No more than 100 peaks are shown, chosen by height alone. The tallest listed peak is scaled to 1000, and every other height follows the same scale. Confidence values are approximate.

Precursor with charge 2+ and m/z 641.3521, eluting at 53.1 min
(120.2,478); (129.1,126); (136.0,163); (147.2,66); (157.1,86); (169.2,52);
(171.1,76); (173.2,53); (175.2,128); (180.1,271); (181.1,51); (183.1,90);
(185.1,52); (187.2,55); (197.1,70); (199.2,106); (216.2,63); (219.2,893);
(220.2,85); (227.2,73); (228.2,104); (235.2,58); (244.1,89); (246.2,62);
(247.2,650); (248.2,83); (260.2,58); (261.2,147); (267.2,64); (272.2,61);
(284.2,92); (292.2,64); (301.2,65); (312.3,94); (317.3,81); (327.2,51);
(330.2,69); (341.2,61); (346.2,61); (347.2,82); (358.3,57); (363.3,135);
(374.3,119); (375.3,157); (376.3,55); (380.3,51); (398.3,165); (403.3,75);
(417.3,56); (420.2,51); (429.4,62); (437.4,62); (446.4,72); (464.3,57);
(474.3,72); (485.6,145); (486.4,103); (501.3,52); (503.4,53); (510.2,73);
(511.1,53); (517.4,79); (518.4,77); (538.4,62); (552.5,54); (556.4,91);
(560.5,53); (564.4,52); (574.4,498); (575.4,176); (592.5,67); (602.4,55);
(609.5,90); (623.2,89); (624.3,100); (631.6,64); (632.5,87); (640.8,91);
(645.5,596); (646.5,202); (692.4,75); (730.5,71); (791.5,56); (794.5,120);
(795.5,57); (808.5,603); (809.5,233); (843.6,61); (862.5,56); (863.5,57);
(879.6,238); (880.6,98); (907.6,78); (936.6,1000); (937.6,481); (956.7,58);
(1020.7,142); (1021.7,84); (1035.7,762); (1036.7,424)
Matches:
1) FVVGAYAGTVAAR (99%)
Mods: none
Formula: C59H92N16O16
Theoretical neutral mass: 1280.6877 Da
Matched intensity: 55%
Bond coverage: 10 of 12
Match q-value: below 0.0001
Residues the ladder does not order: F1-V2, T9-V10
Ion assignments: [(136.0, "imm Y"), (175.2, "y1"), (219.2, "a2"), (228.2, "y2-H2O"), (246.2, "y2"), (247.2, "b2"), (317.3, "y3"), (346.2, "b3"), (375.3, "a4"), (398.3, "y4-H2O"), (403.3, "b4"), (446.4, "a5"), (474.3, "b5"), (517.4, "y5"), (574.4, "y6"), (575.4, "y6 isotope"), (632.5, "precursor-H2O++"), (645.5, "y7"), (646.5, "y7 isotope"), (791.5, "y8-NH3"), (808.5, "y8"), (809.5, "y8 isotope"), (862.5, "y9-NH3"), (879.6, "y9"), (880.6, "y9 isotope"), (936.6, "y10"), (937.6, "y10 isotope"), (1035.7, "y11")]

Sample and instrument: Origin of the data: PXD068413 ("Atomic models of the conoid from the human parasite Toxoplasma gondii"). The sample analysed here came from Toxoplasma gondii. Digestion of the proteins employed trypsin. Data acquired on Orbitrap Eclipse. Fragment m/z values are accurate only to about 0.5.